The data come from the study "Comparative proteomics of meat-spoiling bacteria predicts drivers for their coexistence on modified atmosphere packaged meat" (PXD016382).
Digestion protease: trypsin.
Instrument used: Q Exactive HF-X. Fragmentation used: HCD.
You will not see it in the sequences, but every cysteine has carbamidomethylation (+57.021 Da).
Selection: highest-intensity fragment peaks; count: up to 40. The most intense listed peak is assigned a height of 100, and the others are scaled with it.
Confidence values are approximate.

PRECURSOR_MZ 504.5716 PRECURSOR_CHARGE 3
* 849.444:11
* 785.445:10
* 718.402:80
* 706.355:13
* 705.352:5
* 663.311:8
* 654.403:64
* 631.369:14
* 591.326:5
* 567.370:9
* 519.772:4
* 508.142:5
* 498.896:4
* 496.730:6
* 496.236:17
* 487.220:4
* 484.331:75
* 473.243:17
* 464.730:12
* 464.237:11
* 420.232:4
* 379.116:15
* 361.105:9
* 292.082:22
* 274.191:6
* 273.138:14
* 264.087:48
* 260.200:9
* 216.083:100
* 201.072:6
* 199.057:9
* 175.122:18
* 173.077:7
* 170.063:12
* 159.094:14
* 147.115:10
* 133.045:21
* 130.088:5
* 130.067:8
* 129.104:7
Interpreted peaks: 147.115 is y1 +K; 519.772 is y9++; 663.311 is y12++ +GDD; 130.088 is y1-NH3; 498.896 is p-NH3+++; 159.094 is imm(W)
First choice: WGDDGEYRVESAK
Reliability: probable, 90%
Molecular formula: C65H94N18O24; Share of listed intensity explained: 6%; Bonds covered: 3 of 12; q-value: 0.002; Precursor neutral mass: 1510.693 Da; Stretches of unproven order: G2-D4, G5-A12